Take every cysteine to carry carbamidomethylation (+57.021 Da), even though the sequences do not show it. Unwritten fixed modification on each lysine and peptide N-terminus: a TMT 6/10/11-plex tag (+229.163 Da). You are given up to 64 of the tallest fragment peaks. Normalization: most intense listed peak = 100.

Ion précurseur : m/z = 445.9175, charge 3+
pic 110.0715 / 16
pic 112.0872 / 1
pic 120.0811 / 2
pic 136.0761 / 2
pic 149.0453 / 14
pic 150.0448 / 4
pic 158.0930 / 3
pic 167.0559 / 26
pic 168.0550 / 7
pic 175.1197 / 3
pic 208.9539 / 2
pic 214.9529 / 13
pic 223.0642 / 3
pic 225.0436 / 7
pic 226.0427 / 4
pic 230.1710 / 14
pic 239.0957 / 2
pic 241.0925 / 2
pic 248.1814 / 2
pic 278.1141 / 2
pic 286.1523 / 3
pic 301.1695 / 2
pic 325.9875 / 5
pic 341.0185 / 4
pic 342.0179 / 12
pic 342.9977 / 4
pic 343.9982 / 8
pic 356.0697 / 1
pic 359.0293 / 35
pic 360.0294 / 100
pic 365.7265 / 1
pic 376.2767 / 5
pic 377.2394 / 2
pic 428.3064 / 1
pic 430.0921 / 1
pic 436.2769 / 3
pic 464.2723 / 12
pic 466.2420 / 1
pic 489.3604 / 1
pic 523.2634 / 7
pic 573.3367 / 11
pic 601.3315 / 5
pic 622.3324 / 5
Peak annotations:
  110.0715 H immonium
  112.0872 R-NH3 immonium
  120.0811 F immonium
  136.0761 Y immonium
  158.0930 y1-NH3
  175.1197 y1
  230.1710 intact tag
  278.1141 internal GYG
  286.1523 y3-NH3
  301.1695 b3++
  377.2394 b1
  436.2769 a2
  464.2723 b2
  466.2420 y4
  523.2634 y5
  573.3367 a3
  601.3315 b3
  622.3324 y6
Proposed peptides: {"FSHLVGYGAR": "99%"}
Modifications: only the fixed ones | Elemental formula: C59[13C]4H95N16[15N]O15 | Bond coverage: 7 of 9 | Protein: Mitochondrial intermediate peptidase (MIPEP, Q99797) | Stretches of unproven order: Y7-A9

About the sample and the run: Species of origin: Homo sapiens. Sample conditions: strain: iPSC line with NKX2-1 GFP and SFTPC tdTomato reporters; material: iPSC-derived alveolar epithelial type 2 cells; genotype: doxycycline-inducible KRAS G12D in AAVS1; extract: whole proteome; tmt mix: doxycycline vs vehicle. Enzymatic digestion was performed using trypsin. What were the spectra measured on? Q Exactive HF-X. Fragment peaks have been charge-reduced to 1+ wherever their charge could be determined.